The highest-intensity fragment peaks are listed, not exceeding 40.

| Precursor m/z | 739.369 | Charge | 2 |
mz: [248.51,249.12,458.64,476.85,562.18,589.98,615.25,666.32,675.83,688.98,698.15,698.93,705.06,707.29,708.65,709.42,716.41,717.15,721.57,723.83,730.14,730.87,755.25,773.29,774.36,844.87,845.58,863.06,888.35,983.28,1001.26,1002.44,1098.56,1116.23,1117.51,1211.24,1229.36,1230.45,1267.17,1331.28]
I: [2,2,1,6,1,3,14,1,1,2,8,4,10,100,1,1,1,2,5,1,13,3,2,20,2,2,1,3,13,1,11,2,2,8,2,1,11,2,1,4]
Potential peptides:
1. TM[Oxidation]IDLDGTPNKEK - 0.99
Molecular formula: C61H104N16O24S
Share of listed intensity explained: 49%
Cleavages seen: 7 of 12
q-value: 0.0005
From protein: Enolase (eno, A0A2T5IN80)
Residues: 93-105
Organism: Trichococcus patagoniensis
Precursor neutral mass: 1476.723 Da
Order taken from the database: T1-M2, G7-T8, P9-E12
Peak assignments:
773.29	y7+
615.25	y5+ or y11++
888.35	y8+
730.14	precursor-H2O++
1001.26	y9+
1229.36	y11+
705.06	b6+
1116.23	y10+
698.15	y6-H2O+
476.85	b4+
1331.28	b12+
589.98	b5+
863.06	b8+
774.36	y7+ M+1
755.25	y7-H2O+
1002.44	y9+ M+1
1230.45	y11+ M+1

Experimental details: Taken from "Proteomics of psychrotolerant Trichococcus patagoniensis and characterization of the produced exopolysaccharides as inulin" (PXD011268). The sample comes from Trichococcus patagoniensis. The proteins were cleaved with trypsin. How were the spectra acquired? On LTQ Orbitrap, using CID. Low-resolution MS/MS; allow 0.5 m/z on fragment masses.